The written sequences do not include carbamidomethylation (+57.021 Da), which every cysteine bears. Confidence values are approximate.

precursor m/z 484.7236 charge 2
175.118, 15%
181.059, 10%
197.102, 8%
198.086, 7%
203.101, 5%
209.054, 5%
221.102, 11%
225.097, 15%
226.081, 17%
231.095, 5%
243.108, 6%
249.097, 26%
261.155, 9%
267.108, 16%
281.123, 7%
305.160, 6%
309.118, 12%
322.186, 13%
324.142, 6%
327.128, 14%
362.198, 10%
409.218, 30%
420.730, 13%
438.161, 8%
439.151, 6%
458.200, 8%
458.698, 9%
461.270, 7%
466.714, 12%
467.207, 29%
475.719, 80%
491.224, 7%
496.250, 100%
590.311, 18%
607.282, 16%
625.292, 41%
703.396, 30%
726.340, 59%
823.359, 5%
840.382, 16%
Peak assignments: y1+ = 175.118 | TE-CO internal = 203.101 | b2-H2O+ = 225.097 | b2-NH3+ = 226.081 | TE internal = 231.095 | b2+ = 243.108 | y2-NH3+ = 305.160 | y2+ = 322.186 | b3-NH3+ = 327.128 | y3+ = 409.218 | parent-H2O++ = 475.719 | y4+ = 496.250 | y5-H2O+ = 607.282 | y5+ = 625.292 | y6+ = 726.340 | y7-NH3+ = 823.359 | y7+ = 840.382
Peptide matches: {"QNTESSFR": "confident, 99%"}
Modifications: none
Elemental formula: C39H61N13O16
Cleavages seen: 7 of 7
Taxon: Saccharomyces cerevisiae
Order not fixed by the main ion series: none
Further peaks fit a co-eluting peptide: EHLEVTGGK, charge 2, m/z 485.25; its peaks: y3+ = 261.155 | b2+ = 267.108 | y5+ = 461.270 | y6+ = 590.311 | y7+ = 703.396

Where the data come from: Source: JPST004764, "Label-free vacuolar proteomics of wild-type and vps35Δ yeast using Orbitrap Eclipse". Organism: Saccharomyces cerevisiae. Recorded for this sample: strain: BY4741; material: isolated vacuoles; genotype: vps35 deletion; time: stationary phase. Proteolysis was carried out with trypsin. Run on Orbitrap Eclipse, fragmented with HCD.